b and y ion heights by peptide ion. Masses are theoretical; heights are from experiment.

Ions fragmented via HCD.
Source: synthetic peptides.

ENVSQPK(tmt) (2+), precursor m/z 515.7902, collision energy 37
244.093/30 [b2] 343.161/5 [b3] 376.276/14 [y1] 430.193/1 [b4] 473.328/100 [y2] 601.387/4 [y3] 688.419/22 [y4] 787.488/2 [y5]

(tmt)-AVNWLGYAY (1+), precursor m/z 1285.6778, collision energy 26
301.207/8 [b1] 400.276/18 [b2] 514.319/28 [b3] 586.287/1 [y5] 700.398/63 [b4] 772.366/1 [y6] 813.482/97 [b5] 870.503/54 [b6]
886.409/2 [y7] 1033.567/100 [b7] 1104.604/89 [b8]

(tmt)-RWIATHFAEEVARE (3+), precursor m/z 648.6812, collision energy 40
148.060/23 [y1] 193.639/6 [b1²⁺] 286.679/9 [b2²⁺] 304.162/9 [y2] 343.221/4 [b3²⁺] 375.199/12 [y3] 378.740/17 [b4²⁺] 386.271/25 [b1]
429.263/28 [b5²⁺] 474.267/46 [y4] 497.793/76 [b6²⁺] 544.262/12 [y9²⁺] 571.327/33 [b7²⁺] 572.351/10 [b2] 603.310/52 [y5] 606.846/17 [b8²⁺]
671.367/28 [b9²⁺] 685.435/14 [b3] 732.352/36 [y6] 735.888/26 [b10²⁺] 756.472/20 [b4] 803.389/100 [y7] 820.941/6 [b12²⁺] 857.519/35 [b5]
950.458/85 [y8] 994.578/8 [b6] 1087.517/7 [y9]

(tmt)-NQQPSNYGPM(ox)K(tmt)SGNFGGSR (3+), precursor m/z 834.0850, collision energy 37
175.119/28 [y1] 262.151/2 [y2] 319.172/5 [y3] 344.213/44 [b1] 376.194/12 [y4] 472.272/56 [b2] 523.262/9 [y5] 569.812/12 [y9²⁺]
600.330/100 [b3] 637.305/5 [y6] 691.856/2 [y11²⁺] 694.327/14 [y7] 720.367/5 [y12²⁺] 781.359/16 [y8] 784.415/9 [b5] 898.458/21 [b6]
950.962/5 [y16²⁺] 1061.521/9 [b7] 1118.543/7 [b8] 1138.617/2 [y9]

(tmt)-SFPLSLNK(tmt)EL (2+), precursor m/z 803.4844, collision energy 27
317.202/41 [b1] 464.271/100 [b2] 571.853/5 [y8²⁺] 618.402/6 [y3] 645.387/15 [y9²⁺] 673.416/34 [b8²⁺] 674.407/16 [b4] 732.445/17 [y4]
737.937/84 [b9²⁺] 761.440/7 [b5] 845.529/9 [y5] 874.524/8 [b6] 932.561/16 [y6] 988.567/5 [b7] 1142.698/64 [y8] 1289.767/14 [y9]

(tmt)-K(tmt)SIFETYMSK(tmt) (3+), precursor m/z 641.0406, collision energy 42
294.218/20 [b1²⁺] 337.734/81 [b2²⁺] 376.276/70 [y1] 394.276/67 [b3²⁺] 463.308/100 [y2] 467.810/49 [b4²⁺] 532.331/96 [b5²⁺] 582.855/50 [b6²⁺]
587.428/18 [b1] 594.348/68 [y3] 664.387/11 [b7²⁺] 674.460/14 [b2] 729.907/1 [b8²⁺] 757.412/26 [y4] 773.423/2 [b9²⁺] 787.544/10 [b3]
858.459/24 [y5] 934.613/5 [b4] 987.502/10 [y6] 1063.655/11 [b5] 1134.570/10 [y7] 1164.703/7 [b6] 1327.766/3 [b7] 1334.686/3 [y9]